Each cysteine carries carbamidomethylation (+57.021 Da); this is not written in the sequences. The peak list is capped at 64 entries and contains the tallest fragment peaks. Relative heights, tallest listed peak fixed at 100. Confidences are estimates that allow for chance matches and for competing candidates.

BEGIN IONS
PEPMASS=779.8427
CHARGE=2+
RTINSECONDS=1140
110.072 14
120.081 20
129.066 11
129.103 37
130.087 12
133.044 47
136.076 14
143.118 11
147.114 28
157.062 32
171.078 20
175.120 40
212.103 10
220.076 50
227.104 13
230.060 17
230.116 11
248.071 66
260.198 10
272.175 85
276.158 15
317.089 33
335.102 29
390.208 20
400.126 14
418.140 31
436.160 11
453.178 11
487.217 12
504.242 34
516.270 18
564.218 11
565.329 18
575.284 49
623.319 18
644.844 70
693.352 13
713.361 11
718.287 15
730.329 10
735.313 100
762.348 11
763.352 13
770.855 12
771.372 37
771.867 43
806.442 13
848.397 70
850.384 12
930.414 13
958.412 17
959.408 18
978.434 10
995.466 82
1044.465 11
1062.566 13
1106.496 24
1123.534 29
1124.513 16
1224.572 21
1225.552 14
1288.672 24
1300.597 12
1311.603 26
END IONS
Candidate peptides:
1. CSSTQFLCANNEK: 0.99
Monoisotopic mass: 1557.6552 Da; Cleavages seen: 11 of 12; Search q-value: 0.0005; From protein: Low-density lipoprotein receptor-related protein 2 (LRP2, P98164); Residues: 3512-3524; Termini: one end was not made by the enzyme; Order taken from the database: C1-S2
Identified fragments: 120.081 is imm F | 129.103 is y1-H2O | 130.087 is y1-NH3 | 133.044 is a1 | 147.114 is y1 | 212.103 is int. TQ-H2O | 220.076 is a2 | 230.060 is b2-H2O | 230.116 is int. TQ | 248.071 is b2 | 276.158 is y2 | 317.089 is b3-H2O | 335.102 is b3 | 390.208 is y3 | 418.140 is b4-H2O | 436.160 is b4 | 487.217 is y4-NH3 | 504.242 is y4 | 564.218 is b5 | 575.284 is y5 | 718.287 is y6-NH3 | 735.313 is y6 | 848.397 is y7 | 978.434 is y8-NH3 | 995.466 is y8 | 1106.496 is y9-NH3 | 1123.534 is y9 | 1224.572 is y10 | 1311.603 is y11

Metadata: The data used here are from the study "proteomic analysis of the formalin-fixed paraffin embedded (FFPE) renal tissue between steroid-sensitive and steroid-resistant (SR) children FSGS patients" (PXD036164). Species: Homo sapiens. The sample: material: kidney biopsy, formalin-fixed paraffin-embedded; clinical group: focal segmental glomerulosclerosis (children). For digestion, trypsin was used. Tandem mass spectra were obtained on Q Exactive HF by means of HCD fragmentation.